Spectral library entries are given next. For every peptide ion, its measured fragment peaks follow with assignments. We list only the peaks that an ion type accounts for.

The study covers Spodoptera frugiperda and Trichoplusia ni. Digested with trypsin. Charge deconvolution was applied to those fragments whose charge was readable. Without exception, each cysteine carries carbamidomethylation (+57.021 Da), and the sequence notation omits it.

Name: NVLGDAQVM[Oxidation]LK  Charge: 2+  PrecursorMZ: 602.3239
(129.102 23) y1-H2O;(147.113 27) y1;(186.124 999) a2;(214.119 502) b2;(260.197 24) y2;(286.142 22) internal LGD
(327.203 117) b3;(343.236 57) y3-CH4SO;(407.233 106) y3;(442.303 28) y4-CH4SO;(506.304 86) y4;(634.363 45) y5
(641.399 54) y6-CH4SO;(705.400 143) y6;(756.426 24) y7-CH4SO;(813.446 365) y8-CH4SO;(820.425 116) y7;(877.445 713) y8
(926.531 242) y9-CH4SO;(990.530 777) y9
How sure: confident, 99%

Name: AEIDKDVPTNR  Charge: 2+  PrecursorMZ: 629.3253
(173.092 226) a2;(175.119 99) y1;(201.088 322) b2;(244.130 72) internal DK;(470.240 71) y4-NH3;(472.238 23) internal IDKD
(487.264 621) y4;(586.332 474) y5;(593.807 29) y10++;(672.321 141) b6;(684.337 22) y6-NH3;(701.358 480) y6
(771.391 34) b7;(829.453 378) y7;(927.452 28) y8-NH3;(944.483 630) y8;(1057.563 319) y9;(1257.642 999) prec
How sure: confident, 99%

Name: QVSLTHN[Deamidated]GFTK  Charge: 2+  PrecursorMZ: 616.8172
(129.102 92) y1-H2O;(130.086 84) y1-NH3;(147.113 170) y1;(200.140 469) a2;(210.124 85) b2-H2O;(228.134 121) b2
(248.160 120) y2;(297.158 31) b3-H2O;(298.140 60) b3-NH3;(352.671 27) y6++;(403.197 58) y7++;(452.251 292) y4
(552.792 52) y10++;(567.278 412) y5;(607.813 329) prec-H2O++;(649.337 28) b6-NH3;(686.331 60) y6-H2O;(704.337 313) y6
(763.377 63) b7-H2O;(764.364 61) b7-NH3;(805.385 381) y7;(821.385 31) b8-NH3;(918.469 86) y8;(968.448 125) b9-NH3
(987.492 108) y9-H2O;(1005.500 999) y9;(1104.578 81) y10
How sure: confident, 99%

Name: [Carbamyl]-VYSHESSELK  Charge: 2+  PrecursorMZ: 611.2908
(129.102 164) y1-H2O;(130.086 100) y1-NH3;(136.076 366) immonium Y;(143.081 118) b1;(147.113 260) y1;(225.099 47) internal SH
(260.198 287) y2;(306.145 103) b2;(531.247 52) y9-H2O++;(563.304 115) y5;(659.281 116) b5;(692.348 235) y6
(829.407 714) y7;(916.438 999) y8;(944.385 92) b8-H2O;(962.393 121) b8;(1079.500 733) y9
How sure: probable, 85%

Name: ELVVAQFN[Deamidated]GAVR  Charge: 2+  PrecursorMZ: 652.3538
(120.081 22) immonium F;(171.113 20) internal VA;(171.148 57) internal VV-CO;(175.119 97) y1;(199.144 29) internal VV;(200.104 20) internal AQ
(215.139 348) a2;(225.123 76) b2-H2O;(243.134 450) b2;(274.186 23) y2;(324.192 117) b3-H2O;(342.203 187) b3
(402.247 262) y4;(423.261 27) b4-H2O;(517.275 78) y5;(664.342 293) y6;(775.374 21) y7-NH3;(792.401 457) y7
(846.415 19) y8-NH3;(863.438 999) y8;(962.505 827) y9;(1061.580 262) y10
How sure: confident, 99%